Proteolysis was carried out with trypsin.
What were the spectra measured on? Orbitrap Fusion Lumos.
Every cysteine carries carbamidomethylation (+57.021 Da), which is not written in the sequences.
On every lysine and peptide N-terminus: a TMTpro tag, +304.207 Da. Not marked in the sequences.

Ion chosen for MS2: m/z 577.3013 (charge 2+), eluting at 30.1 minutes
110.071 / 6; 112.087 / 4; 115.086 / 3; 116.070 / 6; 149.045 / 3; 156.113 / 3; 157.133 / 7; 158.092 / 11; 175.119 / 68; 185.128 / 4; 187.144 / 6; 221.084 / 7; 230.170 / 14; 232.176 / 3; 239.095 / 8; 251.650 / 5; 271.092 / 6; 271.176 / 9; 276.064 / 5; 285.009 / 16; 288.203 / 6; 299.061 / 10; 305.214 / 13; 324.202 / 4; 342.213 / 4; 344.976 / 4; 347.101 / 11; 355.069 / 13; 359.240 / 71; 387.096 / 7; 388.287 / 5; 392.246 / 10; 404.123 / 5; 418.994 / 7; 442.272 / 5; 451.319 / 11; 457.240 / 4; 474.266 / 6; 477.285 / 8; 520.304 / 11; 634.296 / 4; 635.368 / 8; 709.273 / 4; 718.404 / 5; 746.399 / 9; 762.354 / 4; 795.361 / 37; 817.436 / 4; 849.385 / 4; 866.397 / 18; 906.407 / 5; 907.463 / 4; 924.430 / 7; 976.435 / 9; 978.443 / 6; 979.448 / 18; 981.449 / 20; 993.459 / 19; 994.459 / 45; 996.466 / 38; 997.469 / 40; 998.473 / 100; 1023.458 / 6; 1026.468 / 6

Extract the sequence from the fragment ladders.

In neutral form, the 2+ precursor at m/z 577.3013 has a mass of 1152.588 Da.

y ions: C-terminus first, starting mass water plus a proton (19.018):
y1 175.119: +156.101 = R
y2 288.203: +113.084 = L/I
y3 359.240: +71.037 = A
y4 474.266: +115.026 = D
y5 634.296: +160.030 = C(+57.02)
y6 762.354: +128.058 = Q
Last y ion to whole peptide (MH+): 391.24 = S with the terminal +304.21

The b series is read from the N-terminus and starts from a proton (1.007):
b1 392.246: +391.239 = S with the terminal +304.21
b2 520.304: +128.058 = Q
b4 795.361: +275.057 = possibly C(+57.02) + D
b5 866.397: +71.036 = A
Remaining mass between the last b ion and MH+ - H2O: 269.19 = possibly L/I + R

Calculated mass 1152.588 Da; matched peptide SQCDAIR. The ladders do not distinguish L from I.

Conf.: 99%
Explained peaks:
| m/z | ion |
|---|---|
| 359.240 | y3 |
| 175.119 | y1 |
| 795.361 | b4 |
| 866.397 | b5 |
| 305.214 | intact tag |
| 520.304 | b2 |
| 158.092 | y1-NH3 |
| 347.101 | int CDA |
| 392.246 | b1 |
| 271.176 | y2-NH3 |
| 288.203 | y2 |
| 474.266 | y4 |
| 404.123 | int QCD |
| 112.087 | imm R-NH3 |
| 457.240 | y4-NH3 |
| 634.296 | y5 |
| 762.354 | y6 |
| 342.213 | y3-NH3 |